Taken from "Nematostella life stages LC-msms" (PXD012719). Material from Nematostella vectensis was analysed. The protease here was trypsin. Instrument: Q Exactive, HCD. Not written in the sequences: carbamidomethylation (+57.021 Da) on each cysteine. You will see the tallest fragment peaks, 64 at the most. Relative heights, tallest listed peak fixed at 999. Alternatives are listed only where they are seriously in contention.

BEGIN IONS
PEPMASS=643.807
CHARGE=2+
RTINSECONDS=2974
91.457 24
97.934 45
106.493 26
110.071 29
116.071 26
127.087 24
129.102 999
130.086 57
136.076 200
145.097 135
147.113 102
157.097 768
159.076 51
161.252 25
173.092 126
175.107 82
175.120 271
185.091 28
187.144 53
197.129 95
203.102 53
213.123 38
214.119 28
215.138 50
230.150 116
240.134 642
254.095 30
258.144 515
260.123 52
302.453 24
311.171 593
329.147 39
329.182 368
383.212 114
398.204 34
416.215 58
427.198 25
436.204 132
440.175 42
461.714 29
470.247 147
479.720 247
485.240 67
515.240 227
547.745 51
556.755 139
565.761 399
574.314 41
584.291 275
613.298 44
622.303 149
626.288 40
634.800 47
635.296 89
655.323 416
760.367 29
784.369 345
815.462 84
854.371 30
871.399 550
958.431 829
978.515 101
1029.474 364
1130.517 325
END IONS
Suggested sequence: [Carbamyl]-ITASSEANSAHR
Match probability: 0.90
Other candidates: none close
Mods: carbamylation on the N-terminus; Matched intensity: 86%; Bonds covered: 10 of 11; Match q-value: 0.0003; Source protein: Uncharacterized protein (NEMVEDRAFT_v1g247592, A7SV43); Location: 823-834; Neutral mass: 1285.599 Da; Order not fixed by the main ion series: A10-H11
Interpreted peaks: imm H at 110.071 | a1 at 129.102 | TA-28 internal at 145.097 | b1 at 157.097 | AS internal at 159.076 | TA internal at 173.092 | y1 at 175.120 | a2 at 230.150 | b2-18 at 240.134 | b2 at 258.144 | TAS internal at 260.123 | b3-18 at 311.171 | b3 at 329.182 | y3 at 383.212 | b4-18 at 398.204 | b4 at 416.215 | y8-18(2+) at 427.198 | y8(2+) at 436.204 | y4 at 470.247 | y9(2+) at 479.720 | b5-18 at 485.240 | y10(2+) at 515.240 | b11-18(2+) at 547.745 | b11(2+) at 556.755 | y11(2+) at 565.761 | y5 at 584.291 | precursor-18(2+) at 634.800 | precursor-17(2+) at 635.296 | y6 at 655.323 | y7 at 784.369 | y8-17 at 854.371 | y8 at 871.399 | y9 at 958.431 | y10 at 1029.474 | y11 at 1130.517